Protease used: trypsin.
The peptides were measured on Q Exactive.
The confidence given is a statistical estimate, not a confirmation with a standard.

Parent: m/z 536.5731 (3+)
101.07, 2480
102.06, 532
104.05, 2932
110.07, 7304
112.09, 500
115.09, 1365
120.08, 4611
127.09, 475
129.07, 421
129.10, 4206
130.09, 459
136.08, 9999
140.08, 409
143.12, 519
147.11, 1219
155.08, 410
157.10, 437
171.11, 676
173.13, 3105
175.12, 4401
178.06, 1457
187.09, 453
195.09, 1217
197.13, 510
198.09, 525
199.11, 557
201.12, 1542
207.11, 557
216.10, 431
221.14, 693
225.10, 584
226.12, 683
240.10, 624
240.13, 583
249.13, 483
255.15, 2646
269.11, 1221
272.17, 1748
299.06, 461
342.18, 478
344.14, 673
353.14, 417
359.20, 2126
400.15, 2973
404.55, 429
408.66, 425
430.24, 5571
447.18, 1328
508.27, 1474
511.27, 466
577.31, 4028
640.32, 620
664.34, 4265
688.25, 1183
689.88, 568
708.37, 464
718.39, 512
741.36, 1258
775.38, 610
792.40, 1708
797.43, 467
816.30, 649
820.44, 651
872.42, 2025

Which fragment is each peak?
110.07 H immonium, 430.24 y4, 120.08 F immonium, 175.12 y1, 664.34 y6, 577.31 y5, 400.15 b3, 104.05 M immonium, 255.15 y2-NH3, 101.07 Q immonium, 359.20 y3, 272.17 y2, 792.40 y7, 269.11 internal-MH, 688.25 b6, 816.30 b7, 775.38 y7-NH3, 225.10 internal-HS, 207.11 y4-NH3^2+, 198.09 internal-SQ-H2O, 112.09 R-NH3 immonium, 342.18 y3-NH3, 216.10 internal-SQ, 408.66 b7^2+

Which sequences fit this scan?
MMHSNSQQSFASPR - 99%

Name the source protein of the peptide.
LsmAD domain-containing protein (NCU05400, Q1K8R9), residues 866 to 879.

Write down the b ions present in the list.
b3, b6 and b7.